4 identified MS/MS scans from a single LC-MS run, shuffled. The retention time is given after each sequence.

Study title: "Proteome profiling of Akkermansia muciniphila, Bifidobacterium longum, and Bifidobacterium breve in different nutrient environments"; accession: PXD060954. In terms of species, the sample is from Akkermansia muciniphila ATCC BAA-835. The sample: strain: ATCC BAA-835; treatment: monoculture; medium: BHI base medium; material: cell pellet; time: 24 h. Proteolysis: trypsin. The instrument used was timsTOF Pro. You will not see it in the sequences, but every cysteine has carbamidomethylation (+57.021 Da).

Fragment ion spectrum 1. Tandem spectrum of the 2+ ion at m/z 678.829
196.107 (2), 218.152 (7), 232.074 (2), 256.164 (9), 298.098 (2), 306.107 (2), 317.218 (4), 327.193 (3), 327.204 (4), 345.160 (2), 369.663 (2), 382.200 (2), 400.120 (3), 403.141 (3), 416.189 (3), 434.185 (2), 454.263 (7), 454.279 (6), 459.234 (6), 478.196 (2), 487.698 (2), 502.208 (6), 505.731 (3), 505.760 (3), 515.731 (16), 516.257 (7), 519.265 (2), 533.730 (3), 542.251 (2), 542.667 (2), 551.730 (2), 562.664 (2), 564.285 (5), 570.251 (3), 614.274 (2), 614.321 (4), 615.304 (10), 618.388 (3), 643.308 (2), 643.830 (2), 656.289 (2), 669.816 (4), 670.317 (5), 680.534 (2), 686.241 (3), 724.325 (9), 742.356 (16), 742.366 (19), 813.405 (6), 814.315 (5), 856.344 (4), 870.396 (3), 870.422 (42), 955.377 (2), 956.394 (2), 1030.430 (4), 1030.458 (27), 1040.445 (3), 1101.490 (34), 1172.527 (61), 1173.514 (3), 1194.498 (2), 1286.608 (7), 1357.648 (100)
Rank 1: ALAACGAQCHVAK (0.99)
Annotation: y(11) (1172.527), y(8) (870.422), y(10) (1101.490), y(9) (1030.458), y(6) (742.366), y(9)²⁺ (515.731), b(7) (615.304), b(3) (256.164), y(2) (218.152), y(7) (813.405), y(4) (454.279), parent-NH3²⁺ (670.317), b(4) (327.204), parent-H2O²⁺ (669.816), y(3) (317.218), b(11)²⁺ (570.251), b(10) (1040.445), y(12)²⁺ (643.308), internal AC (232.074), internal CH (298.098)
tR = 8.3 min

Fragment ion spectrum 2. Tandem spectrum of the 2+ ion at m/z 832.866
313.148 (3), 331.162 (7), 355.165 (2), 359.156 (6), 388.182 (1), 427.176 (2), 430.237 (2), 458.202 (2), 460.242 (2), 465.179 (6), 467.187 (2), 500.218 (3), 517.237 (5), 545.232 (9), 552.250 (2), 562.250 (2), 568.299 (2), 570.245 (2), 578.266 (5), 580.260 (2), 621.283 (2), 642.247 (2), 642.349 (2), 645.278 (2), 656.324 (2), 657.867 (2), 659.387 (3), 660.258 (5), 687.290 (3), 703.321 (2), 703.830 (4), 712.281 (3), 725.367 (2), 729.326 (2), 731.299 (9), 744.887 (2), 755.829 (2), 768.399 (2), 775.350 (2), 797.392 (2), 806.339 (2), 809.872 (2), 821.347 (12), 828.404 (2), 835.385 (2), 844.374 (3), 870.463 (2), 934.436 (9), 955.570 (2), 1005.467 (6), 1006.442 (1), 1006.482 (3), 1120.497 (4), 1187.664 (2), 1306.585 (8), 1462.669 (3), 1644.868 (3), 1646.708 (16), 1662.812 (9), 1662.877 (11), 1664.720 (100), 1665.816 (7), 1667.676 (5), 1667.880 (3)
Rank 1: N[+0.9840]SGVWDALNELGDHH (0.99)
Annotation: parent (1664.720), y(7) (821.347), b(5) (545.232), b(7) (731.299), y(8) (934.436), y(11) (1306.585), a(4) (331.162), y(4) (465.179), b(4) (359.156), y(9) (1005.467), b(6) (660.258), y(5) (578.266), a(5) (517.237), y(10) (1120.497), b(8) (844.374), y(13) (1462.669), y(14)²⁺ (775.350), b(6)-H2O (642.247), internal GVWD (458.202), y(10)-NH3²⁺ (552.250), y(12)²⁺ (703.321), y(11)-NH3²⁺ (645.278)
tR = 21.5 min

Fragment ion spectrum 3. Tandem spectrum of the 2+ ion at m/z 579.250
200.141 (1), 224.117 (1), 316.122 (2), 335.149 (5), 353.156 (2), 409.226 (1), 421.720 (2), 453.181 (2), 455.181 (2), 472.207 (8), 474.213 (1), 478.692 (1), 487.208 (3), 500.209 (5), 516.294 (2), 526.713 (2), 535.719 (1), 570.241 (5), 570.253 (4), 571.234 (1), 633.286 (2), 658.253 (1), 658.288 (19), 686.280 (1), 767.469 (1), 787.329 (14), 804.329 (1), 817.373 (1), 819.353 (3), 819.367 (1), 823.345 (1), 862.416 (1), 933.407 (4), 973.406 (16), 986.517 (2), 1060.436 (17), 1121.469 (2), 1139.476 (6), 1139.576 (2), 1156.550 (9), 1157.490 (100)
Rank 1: PSWEWHCR (0.99)
Annotation: parent (1157.490), y(4) (658.288), y(7) (1060.436), y(6) (973.406), y(5) (787.329), y(3) (472.207), b(4) (500.209), y(2) (335.149), parent-H2O²⁺ (570.241), y(6)²⁺ (487.208), y(3)-NH3 (455.181), b(3)-H2O (353.156), y(6)-NH3²⁺ (478.692), b(6) (823.345)
tR = 17.7 min

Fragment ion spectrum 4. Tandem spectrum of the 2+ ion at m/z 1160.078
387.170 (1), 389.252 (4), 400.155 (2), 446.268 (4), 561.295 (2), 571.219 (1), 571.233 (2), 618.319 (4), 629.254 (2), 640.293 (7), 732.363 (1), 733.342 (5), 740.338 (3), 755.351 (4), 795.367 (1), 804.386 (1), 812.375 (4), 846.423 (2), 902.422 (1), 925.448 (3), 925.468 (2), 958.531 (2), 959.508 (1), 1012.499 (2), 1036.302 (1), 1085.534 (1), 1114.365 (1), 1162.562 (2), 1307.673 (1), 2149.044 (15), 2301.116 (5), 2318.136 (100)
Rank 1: GIPADDATAISGQYLLDGN[+0.9840]GTIR (0.98)
Annotation: y(21) (2149.044), b(7) (640.293), y(7) (733.342), y(6) (618.319), y(3) (389.252), y(4) (446.268), b(9) (812.375), b(11) (1012.499), internal PADDAT (571.233), b(10) (925.468), y(5) (561.295), y(8) (846.423), y(12) (1307.673), y(9) (959.508)
tR = 20.3 min